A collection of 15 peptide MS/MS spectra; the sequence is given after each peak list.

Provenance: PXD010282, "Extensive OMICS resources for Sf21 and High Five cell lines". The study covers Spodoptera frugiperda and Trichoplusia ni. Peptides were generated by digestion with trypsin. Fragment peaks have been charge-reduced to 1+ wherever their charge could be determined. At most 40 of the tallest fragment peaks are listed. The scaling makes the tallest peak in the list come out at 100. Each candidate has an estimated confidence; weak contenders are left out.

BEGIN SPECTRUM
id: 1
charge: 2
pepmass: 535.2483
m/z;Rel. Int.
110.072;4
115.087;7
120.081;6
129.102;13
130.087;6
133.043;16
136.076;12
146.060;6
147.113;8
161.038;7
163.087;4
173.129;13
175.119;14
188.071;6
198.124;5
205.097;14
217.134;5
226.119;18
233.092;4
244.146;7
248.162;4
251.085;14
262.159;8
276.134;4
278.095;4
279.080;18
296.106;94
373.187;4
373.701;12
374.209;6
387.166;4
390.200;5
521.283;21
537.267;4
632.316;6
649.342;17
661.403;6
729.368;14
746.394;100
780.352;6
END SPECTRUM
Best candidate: C(+57.02)YPQFQAR
Assignment confidence: very strong, 99%
Labelled peaks: 746.394 is y6, 296.106 is a2, 521.283 is y4, 226.119 is int(PQ), 649.342 is y5, 133.043 is a1, 175.119 is y1, 729.368 is y6-NH3, 136.076 is Imm-Y, 373.701 is y6++, 632.316 is y5-NH3, 120.081 is Imm-F, 198.124 is int(PQ-CO), 276.134 is int(QF), 373.187 is int(PQF)

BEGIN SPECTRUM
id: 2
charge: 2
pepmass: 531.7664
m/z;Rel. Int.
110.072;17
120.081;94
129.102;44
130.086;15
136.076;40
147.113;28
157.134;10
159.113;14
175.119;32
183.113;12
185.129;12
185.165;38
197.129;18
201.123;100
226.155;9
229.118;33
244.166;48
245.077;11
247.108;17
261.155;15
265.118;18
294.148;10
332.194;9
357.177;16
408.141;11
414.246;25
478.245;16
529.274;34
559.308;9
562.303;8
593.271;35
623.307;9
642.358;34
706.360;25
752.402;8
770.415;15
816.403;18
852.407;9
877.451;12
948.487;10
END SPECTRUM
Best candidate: NLENM(+15.99)LANK
Assignment confidence: strong, 90%
Labelled peaks: 129.102 is y1-H2O, 642.358 is y6-CH4SO, 147.113 is y1, 706.360 is y6, 357.177 is b3, 130.086 is y1-NH3, 261.155 is y2, 948.487 is y8, 332.194 is y3

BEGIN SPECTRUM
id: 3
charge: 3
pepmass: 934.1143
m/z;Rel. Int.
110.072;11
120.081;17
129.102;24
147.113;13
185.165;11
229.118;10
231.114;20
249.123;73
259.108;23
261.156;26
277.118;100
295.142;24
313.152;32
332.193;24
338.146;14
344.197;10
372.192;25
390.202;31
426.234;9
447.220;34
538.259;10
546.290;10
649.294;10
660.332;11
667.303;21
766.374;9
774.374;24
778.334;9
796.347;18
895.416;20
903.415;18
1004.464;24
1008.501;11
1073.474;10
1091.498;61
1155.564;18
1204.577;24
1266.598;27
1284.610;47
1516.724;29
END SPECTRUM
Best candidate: EFIVETVEHAEPSQLSTENNVDANK
Assignment confidence: very strong, 99%
Labelled peaks: 277.118 is b2, 249.123 is a2, 1091.498 is y10, 1284.610 is b11, 447.220 is y4, 313.152 is int(PSQ), 390.202 is b3, 1516.724 is y14, 1266.598 is b11-H2O, 261.156 is y2, 372.192 is b3-H2O, 1004.464 is y9, 1204.577 is y11, 129.102 is y1-H2O, 295.142 is int(PSQ-H2O), 774.374 is y7, 332.193 is y3, 259.108 is b2-H2O, 1155.564 is b10, 903.415 is y8, 120.081 is Imm-F, 338.146 is int(EHA), 147.113 is y1, 110.072 is Imm-H, 660.332 is y6, 229.118 is int(VE), 546.290 is y5, 426.234 is int(PSQL)

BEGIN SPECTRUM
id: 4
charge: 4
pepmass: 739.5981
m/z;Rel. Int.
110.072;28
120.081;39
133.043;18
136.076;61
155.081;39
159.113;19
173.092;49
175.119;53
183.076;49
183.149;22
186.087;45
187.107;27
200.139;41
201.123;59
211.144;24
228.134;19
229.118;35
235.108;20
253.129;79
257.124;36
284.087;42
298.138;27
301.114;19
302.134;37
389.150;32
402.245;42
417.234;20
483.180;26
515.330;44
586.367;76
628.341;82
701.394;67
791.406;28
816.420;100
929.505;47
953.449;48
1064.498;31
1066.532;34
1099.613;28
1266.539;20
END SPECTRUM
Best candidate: EAGQDFSTQLNHMHEMGLLDDALNIR
Assignment confidence: strong, 90%
Labelled peaks: 816.420 is y7, 586.367 is y5, 701.394 is y6, 201.123 is int(LD-CO), 175.119 is y1, 173.092 is a2, 183.076 is b2-H2O, 929.505 is y8, 186.087 is int(GQ), 515.330 is y4, 402.245 is y3, 200.139 is int(LN-CO), 120.081 is Imm-F, 257.124 is int(AGQ), 229.118 is int(LD), 110.072 is Imm-H, 1099.613 is y10, 483.180 is b5-H2O, 235.108 is int(FS), 301.114 is int(GQD), 228.134 is int(LN)

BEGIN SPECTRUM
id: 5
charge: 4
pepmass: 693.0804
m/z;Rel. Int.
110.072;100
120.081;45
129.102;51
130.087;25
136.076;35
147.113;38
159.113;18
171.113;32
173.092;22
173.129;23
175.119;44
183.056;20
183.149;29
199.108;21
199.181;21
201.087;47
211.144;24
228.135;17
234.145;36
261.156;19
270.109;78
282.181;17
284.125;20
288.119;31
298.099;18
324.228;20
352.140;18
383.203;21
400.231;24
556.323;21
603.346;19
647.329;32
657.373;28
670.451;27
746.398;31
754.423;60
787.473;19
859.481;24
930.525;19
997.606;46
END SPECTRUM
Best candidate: HC(+57.02)QFGLSFVHIDEAESSAPTGVPQR
Assignment confidence: strong, 90%
Labelled peaks: 110.072 is Imm-H, 270.109 is int(AES-H2O), 754.423 is y7, 120.081 is Imm-F, 175.119 is y1, 647.329 is y18+++, 288.119 is int(AES), 657.373 is y6, 400.231 is y3, 383.203 is y3-NH3, 556.323 is y5, 298.099 is b2

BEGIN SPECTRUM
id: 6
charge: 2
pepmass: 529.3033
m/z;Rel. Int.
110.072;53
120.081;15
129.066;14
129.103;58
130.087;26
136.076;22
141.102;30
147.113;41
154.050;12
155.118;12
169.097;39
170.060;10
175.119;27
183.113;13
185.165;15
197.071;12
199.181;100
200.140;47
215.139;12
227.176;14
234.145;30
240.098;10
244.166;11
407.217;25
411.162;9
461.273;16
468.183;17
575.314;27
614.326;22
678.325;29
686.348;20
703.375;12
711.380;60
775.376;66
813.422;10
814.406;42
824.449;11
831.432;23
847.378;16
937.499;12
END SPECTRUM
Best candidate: LIQQNGGLSK
Assignment confidence: very strong, 99%
Labelled peaks: 199.181 is a2, 711.380 is b7, 129.103 is y1-H2O, 814.406 is y8-NH3, 147.113 is y1, 234.145 is y2, 575.314 is y6, 130.087 is y1-NH3, 407.217 is y8-H2O++, 831.432 is y8, 686.348 is y7-NH3, 461.273 is y5, 227.176 is b2, 703.375 is y7, 813.422 is y8-H2O

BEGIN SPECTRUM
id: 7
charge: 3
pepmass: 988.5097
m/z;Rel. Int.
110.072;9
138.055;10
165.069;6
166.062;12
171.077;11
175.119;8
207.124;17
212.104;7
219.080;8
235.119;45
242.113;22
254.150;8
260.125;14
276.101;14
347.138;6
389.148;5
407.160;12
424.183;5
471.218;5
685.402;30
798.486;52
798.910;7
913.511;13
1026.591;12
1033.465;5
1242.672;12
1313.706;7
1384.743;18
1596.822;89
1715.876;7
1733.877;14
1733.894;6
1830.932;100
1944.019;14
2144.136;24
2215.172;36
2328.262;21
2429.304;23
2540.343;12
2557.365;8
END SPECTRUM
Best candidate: STAM(+15.99)QTLASLLPHPDAASELDLPNVLSR
Assignment confidence: very strong, 99%
Labelled peaks: 1830.932 is y17, 1596.822 is y15, 798.486 is y7, 235.119 is int(PH), 2215.172 is y21, 685.402 is y6, 2144.136 is y20, 2429.304 is y23, 242.113 is b3-H2O, 2328.262 is y22, 1384.743 is y13, 207.124 is int(PH-CO), 260.125 is b3, 276.101 is int(M(+15.99)Q), 1944.019 is y18, 1733.877 is y16, 913.511 is y8, 1242.672 is y11, 1026.591 is y9, 2540.343 is y24-NH3, 407.160 is b4, 171.077 is b2-H2O, 110.072 is Imm-H, 219.080 is int(AM(+15.99)), 175.119 is y1, 2557.365 is y24, 1313.706 is y12, 212.104 is int(PN), 1715.876 is y16-H2O, 798.910 is y15++, 347.138 is int(AM(+15.99)Q), 389.148 is b4-H2O, 471.218 is b5-CH4SO

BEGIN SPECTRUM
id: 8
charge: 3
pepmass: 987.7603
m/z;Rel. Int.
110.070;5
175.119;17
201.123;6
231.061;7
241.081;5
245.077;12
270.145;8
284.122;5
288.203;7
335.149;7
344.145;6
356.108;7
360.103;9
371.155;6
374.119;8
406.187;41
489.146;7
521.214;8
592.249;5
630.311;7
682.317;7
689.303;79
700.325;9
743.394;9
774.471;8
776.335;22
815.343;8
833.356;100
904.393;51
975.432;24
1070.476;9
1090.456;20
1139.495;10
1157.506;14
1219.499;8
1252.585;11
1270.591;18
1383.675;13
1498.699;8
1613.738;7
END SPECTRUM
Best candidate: SSISTSHPSADSLLDDEEDAAGSPADAC(+57.02)R
Assignment confidence: very strong, 99%
Labelled peaks: 833.356 is y8, 689.303 is y6, 904.393 is y9, 406.187 is y3, 975.432 is y10, 776.335 is y7, 1090.456 is y11, 1270.591 is b13, 175.119 is y1, 1157.506 is b12, 1383.675 is b14, 245.077 is int(DE), 1252.585 is b13-H2O, 1139.495 is b12-H2O, 1070.476 is b11, 360.103 is int(DDE), 700.325 is b7, 1498.699 is b15, 815.343 is y8-H2O, 270.145 is b3-H2O, 374.119 is int(DEE), 521.214 is y4, 1219.499 is y12, 1613.738 is b16, 335.149 is y2, 231.061 is int(DD), 489.146 is int(DDEE), 682.317 is b7-H2O, 356.108 is int(DEE-H2O), 201.123 is int(SI), 371.155 is int(PSAD), 344.145 is int(LDD), 592.249 is y5, 284.122 is int(PAD), 110.070 is Imm-H

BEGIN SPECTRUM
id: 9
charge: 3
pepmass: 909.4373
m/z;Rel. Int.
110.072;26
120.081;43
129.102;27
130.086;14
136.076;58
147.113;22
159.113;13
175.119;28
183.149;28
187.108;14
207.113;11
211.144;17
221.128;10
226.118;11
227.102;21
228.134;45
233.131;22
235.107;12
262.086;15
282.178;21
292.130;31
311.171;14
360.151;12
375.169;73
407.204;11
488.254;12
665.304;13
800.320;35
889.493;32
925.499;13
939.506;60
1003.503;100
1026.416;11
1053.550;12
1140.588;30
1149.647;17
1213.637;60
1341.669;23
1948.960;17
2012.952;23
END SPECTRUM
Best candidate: LNM(+15.99)LPEPLANC(+57.02)EDPLPGALHM(+15.99)AYK
Assignment confidence: strong, 90%
Labelled peaks: 1003.503 is y9, 375.169 is b3, 1213.637 is y11, 939.506 is y9-CH4SO, 136.076 is Imm-Y, 228.134 is b2, 183.149 is int(LP-CO), 129.102 is y1-H2O, 110.072 is Imm-H, 2012.952 is y18, 147.113 is y1, 227.102 is int(PE), 1948.960 is y18-CH4SO, 211.144 is int(LP), 1149.647 is y11-CH4SO, 262.086 is int(NM(+15.99)), 130.086 is y1-NH3, 311.171 is b3-CH4SO, 665.304 is y5, 488.254 is b4, 235.107 is int(AY), 207.113 is int(AY-CO), 226.118 is int(PGA)

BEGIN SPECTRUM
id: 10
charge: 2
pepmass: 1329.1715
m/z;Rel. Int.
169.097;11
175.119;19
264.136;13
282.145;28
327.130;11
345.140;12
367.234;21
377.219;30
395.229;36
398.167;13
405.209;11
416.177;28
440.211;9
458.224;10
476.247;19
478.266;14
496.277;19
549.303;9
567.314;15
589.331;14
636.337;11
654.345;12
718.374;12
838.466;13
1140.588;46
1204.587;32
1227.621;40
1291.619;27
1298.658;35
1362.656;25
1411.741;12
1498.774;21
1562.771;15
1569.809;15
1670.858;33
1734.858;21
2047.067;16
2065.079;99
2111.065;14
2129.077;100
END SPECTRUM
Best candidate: AAISDAPPSITASLASPIM(+15.99)EEIATER
Assignment confidence: strong, 90%
Labelled peaks: 2129.077 is y20, 2065.079 is y20-CH4SO, 1140.588 is y10-CH4SO, 1227.621 is y11-CH4SO, 395.229 is int(PPSI), 1298.658 is y12-CH4SO, 1670.858 is y16-CH4SO, 1204.587 is y10, 282.145 is int(PPS), 1291.619 is y11, 1362.656 is y12, 1498.774 is y14-CH4SO, 1734.858 is y16, 175.119 is y1, 476.247 is y4, 496.277 is int(PPSIT), 1569.809 is y15-CH4SO, 567.314 is int(PPSITA), 1562.771 is y14, 589.331 is y5, 2111.065 is y20-H2O, 264.136 is int(PPS-H2O), 1411.741 is y13-CH4SO, 718.374 is y6, 405.209 is y3, 458.224 is b5, 440.211 is b5-H2O

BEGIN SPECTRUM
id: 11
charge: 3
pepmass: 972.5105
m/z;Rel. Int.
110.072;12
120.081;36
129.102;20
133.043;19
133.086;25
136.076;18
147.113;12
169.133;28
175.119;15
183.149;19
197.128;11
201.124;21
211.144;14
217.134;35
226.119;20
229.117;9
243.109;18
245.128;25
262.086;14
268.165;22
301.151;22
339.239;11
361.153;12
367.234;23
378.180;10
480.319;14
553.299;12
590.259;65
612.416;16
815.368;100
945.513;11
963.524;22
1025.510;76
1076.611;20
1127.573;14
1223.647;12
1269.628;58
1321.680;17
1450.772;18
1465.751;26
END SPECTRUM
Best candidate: EVQTIVHGVIM(+15.99)NLPVPFPLPQPDAC(+57.02)K
Assignment confidence: strong, 90%
Labelled peaks: 815.368 is y7, 1025.510 is y9, 590.259 is y5, 1269.628 is y11, 120.081 is Imm-F, 217.134 is int(PF-CO), 169.133 is int(PV-CO), 1465.751 is y13, 245.128 is int(PF), 963.524 is b9, 201.124 is a2, 226.119 is int(PQ), 129.102 is y1-H2O, 1076.611 is b10, 183.149 is int(LP-CO), 133.043 is Imm-C(cam), 1450.772 is b13, 262.086 is int(M(+15.99)N), 211.144 is int(LP), 1223.647 is b11, 553.299 is b5-H2O, 110.072 is Imm-H, 147.113 is y1, 361.153 is y3-NH3, 197.128 is int(PV), 945.513 is b9-H2O, 378.180 is y3, 229.117 is b2

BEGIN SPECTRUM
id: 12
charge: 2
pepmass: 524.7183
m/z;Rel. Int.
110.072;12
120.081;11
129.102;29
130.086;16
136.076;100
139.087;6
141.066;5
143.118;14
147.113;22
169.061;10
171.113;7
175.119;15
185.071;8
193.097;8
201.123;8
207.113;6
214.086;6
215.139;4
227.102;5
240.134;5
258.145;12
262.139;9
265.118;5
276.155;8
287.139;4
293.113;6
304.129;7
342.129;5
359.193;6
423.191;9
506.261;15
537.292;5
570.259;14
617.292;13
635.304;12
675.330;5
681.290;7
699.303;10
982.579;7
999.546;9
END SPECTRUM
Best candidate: EGYEFM(+15.99)EK
Assignment confidence: very strong, 99%
Labelled peaks: 136.076 is Imm-Y, 129.102 is y1-H2O, 147.113 is y1, 130.086 is y1-NH3, 506.261 is y4-CH4SO, 570.259 is y4, 635.304 is y5-CH4SO, 258.145 is y2-H2O, 120.081 is Imm-F, 169.061 is b2-H2O, 699.303 is y5, 423.191 is y3, 276.155 is y2, 681.290 is y5-H2O, 293.113 is int(YE), 359.193 is y3-CH4SO, 265.118 is int(YE-CO)

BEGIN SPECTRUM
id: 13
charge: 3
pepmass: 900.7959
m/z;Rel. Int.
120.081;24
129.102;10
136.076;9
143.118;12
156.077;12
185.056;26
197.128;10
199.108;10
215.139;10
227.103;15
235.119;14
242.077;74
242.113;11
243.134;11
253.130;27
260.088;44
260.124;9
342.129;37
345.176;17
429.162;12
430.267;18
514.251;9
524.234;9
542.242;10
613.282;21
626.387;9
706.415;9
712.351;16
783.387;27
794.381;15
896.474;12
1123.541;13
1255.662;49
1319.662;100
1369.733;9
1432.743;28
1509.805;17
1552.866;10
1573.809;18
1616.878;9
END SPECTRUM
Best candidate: DSGLPEDSLAVAILPVTLDTEM(+15.99)NRK
Assignment confidence: strong, 90%
Labelled peaks: 1319.662 is y11, 242.077 is b3-H2O, 1255.662 is y11-CH4SO, 260.088 is b3, 342.129 is int(PED), 1432.743 is y12, 185.056 is b2-H2O, 613.282 is int(PEDSLA), 794.381 is y6, 1123.541 is y9, 429.162 is int(PEDS), 1552.866 is y14-CH4SO, 129.102 is y1-H2O, 542.242 is int(PEDSL), 1616.878 is y14

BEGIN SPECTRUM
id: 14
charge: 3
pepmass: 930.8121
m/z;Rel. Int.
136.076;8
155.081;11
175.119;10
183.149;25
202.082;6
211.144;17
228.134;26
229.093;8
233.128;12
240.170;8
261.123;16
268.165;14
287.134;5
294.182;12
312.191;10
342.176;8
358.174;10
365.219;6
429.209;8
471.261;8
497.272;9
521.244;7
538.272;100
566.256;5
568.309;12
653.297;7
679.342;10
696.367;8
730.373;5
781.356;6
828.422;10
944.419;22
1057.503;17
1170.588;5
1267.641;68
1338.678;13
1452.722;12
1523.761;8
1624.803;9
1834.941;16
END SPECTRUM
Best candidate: INNSPGIPYPITANAPILYQDPHER
Assignment confidence: very strong, 99%
Labelled peaks: 538.272 is y4, 1267.641 is y10, 228.134 is b2, 183.149 is int(IP-CO), 944.419 is y7, 1057.503 is y8, 211.144 is int(IP), 261.123 is y4-NH3++, 1834.941 is y16, 268.165 is int(PGI), 1338.678 is y11, 568.309 is int(PITANA), 294.182 is int(PIT-H2O), 155.081 is int(PG), 175.119 is y1, 358.174 is int(PYP), 679.342 is b7-NH3, 312.191 is int(PIT), 497.272 is int(PITAN), 1624.803 is y14, 429.209 is b4, 136.076 is Imm-Y, 229.093 is int(NN), 342.176 is b3, 471.261 is int(IPYP), 696.367 is b7, 653.297 is y5, 521.244 is y4-NH3, 365.219 is int(PGIP), 202.082 is int(NS), 781.356 is y6, 287.134 is y2-NH3, 1170.588 is y9, 566.256 is b6-NH3, 730.373 is int(PILYQD)

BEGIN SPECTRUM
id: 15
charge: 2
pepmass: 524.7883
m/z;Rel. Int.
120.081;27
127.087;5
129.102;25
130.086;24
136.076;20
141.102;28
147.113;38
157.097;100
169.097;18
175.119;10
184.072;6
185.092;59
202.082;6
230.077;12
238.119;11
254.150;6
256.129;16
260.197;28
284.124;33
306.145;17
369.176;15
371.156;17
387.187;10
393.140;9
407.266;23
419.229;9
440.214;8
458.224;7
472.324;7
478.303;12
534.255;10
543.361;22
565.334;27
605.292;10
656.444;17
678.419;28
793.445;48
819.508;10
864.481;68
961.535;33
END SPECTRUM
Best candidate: SPADLSAFLK
Assignment confidence: very strong, 99%
Labelled peaks: 157.097 is a2, 864.481 is y8, 185.092 is b2, 793.445 is y7, 147.113 is y1, 961.535 is y9, 284.124 is int(PAD), 260.197 is y2, 141.102 is int(PA-CO), 678.419 is y6, 565.334 is y5, 120.081 is Imm-F, 129.102 is y1-H2O, 130.086 is y1-NH3, 407.266 is y3, 169.097 is int(PA), 306.145 is int(SAF), 371.156 is b4, 256.129 is b3, 478.303 is y4, 238.119 is b3-H2O, 387.187 is int(ADLS), 419.229 is int(LSAF)